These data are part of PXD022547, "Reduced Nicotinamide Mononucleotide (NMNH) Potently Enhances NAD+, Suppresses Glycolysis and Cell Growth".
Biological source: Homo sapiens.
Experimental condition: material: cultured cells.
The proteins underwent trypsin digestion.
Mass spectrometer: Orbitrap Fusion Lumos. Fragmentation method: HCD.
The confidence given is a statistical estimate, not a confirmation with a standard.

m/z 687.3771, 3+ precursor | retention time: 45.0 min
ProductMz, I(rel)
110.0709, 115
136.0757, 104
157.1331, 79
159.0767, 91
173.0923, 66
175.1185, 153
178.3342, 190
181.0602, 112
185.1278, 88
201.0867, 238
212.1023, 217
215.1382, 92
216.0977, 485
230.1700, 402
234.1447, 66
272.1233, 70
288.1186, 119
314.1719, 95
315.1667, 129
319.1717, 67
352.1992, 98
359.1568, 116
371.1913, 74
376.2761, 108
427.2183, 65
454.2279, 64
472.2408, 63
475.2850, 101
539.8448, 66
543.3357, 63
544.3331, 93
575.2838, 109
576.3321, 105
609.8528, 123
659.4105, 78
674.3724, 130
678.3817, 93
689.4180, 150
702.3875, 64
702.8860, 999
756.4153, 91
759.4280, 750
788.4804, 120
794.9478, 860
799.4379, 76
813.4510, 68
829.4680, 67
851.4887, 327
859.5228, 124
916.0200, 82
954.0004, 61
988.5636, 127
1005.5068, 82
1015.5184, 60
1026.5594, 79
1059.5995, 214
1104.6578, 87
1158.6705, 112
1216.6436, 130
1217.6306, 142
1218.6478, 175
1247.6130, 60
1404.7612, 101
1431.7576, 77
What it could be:
1. ASAELALGENSEVLK(tmt)SGR (0.99)
Mods: a TMT 6/10/11-plex tag on K15
Formula: C84[13C]4H151N24[15N]O31
Calculated monoisotopic mass: 2059.1112 Da
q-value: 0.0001
From protein: Aspartate aminotransferase, mitochondrial (GOT2, P00505)
Protein's organism: Homo sapiens
Order not fixed by the main ion series: A1-S2, S11-K15, S16-G17
Marked peaks:
int(LA-28): 157.13
b2: 159.08
int(AE-28): 173.09
y1: 175.12
int(LA): 185.13
int(AE): 201.09
b3-18: 212.10
tag ion: 230.17
int(SAE): 288.12
int(AEL): 314.17
y3: 319.17
b4: 359.16
int(ALGE): 371.19
b5-18: 454.23
b5: 472.24
y9^2: 609.85
y4-17: 659.41
y10^2: 674.37
y11^2: 702.89
y12^2: 759.43
y13^2: 794.95
y14^2: 851.49
y15^2: 916.02
y8: 1104.66
y11: 1404.76